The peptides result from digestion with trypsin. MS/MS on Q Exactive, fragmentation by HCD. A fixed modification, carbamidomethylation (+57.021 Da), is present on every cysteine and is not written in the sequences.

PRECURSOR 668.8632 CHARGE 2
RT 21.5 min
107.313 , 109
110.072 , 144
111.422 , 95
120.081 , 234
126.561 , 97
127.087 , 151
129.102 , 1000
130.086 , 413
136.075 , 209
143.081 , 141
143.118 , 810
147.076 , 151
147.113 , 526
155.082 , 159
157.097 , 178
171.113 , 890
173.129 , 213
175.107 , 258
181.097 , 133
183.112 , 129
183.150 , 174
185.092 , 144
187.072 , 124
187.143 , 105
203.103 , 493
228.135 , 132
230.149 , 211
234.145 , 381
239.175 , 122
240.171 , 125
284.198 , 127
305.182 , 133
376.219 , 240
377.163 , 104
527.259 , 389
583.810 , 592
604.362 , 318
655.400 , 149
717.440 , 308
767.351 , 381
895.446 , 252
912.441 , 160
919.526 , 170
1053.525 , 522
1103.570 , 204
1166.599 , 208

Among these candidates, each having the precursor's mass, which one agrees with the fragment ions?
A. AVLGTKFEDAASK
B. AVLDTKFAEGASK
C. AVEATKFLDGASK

The peptide is AVLGTKFEDAASK (A). For the b and y ions, the match counts are 14 for A, 10 for B and 7 for C.

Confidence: near certain
Explained peaks:
147.113,y1
234.145,y2
305.182,y3
376.219,y4
767.351,y7
895.446,y8
1053.525,y10
527.259,y10^2
1166.599,y11
583.810,y11^2
171.113,b2
284.198,b3
717.440,b7
1103.570,b11
129.102,y1-H2O
130.086,y1-NH3
143.118,a2
143.081,internal-AA
187.072,internal-DA
230.149,internal-TK
120.081,immonium F